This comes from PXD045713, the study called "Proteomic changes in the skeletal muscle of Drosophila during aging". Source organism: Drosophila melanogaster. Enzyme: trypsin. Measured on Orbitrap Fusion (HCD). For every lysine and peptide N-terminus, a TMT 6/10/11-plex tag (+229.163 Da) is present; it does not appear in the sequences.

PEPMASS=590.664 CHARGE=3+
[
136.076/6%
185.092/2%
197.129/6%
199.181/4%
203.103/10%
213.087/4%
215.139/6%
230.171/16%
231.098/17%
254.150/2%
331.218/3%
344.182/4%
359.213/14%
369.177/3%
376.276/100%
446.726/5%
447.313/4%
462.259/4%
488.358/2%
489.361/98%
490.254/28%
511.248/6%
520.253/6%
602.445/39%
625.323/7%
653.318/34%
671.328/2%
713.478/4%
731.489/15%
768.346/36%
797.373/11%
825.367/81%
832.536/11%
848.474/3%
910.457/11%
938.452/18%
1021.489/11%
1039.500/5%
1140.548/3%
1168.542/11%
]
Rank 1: EMYDGITELIK, 99%
Modified residues: only the fixed ones; Chemical formula: C74[13C]8H134N14[15N]2O24S; Cleavages seen: 10 of 10; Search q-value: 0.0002; Protein: Arginine kinase 1 (Argk1, P48610); Neutral mass: 1768.970 Da; Order not shown by the fragments: none
Peak identities:
136.08 imm. Y
197.13 int IT-18
203.10 int TE-28
213.09 int TE-18
215.14 int IT
230.17 intact tag
231.10 int TE
331.22 a1
344.18 int ITE
359.21 b1
376.28 y1
462.26 a2
489.36 y2
490.25 b2
602.45 y3
625.32 a3
653.32 b3
713.48 y4-18
731.49 y4
768.35 b4
797.37 a5
825.37 b5
832.54 y5
910.46 a6
938.45 b6
1021.49 b7-18
1039.50 b7
1140.55 a8
1168.54 b8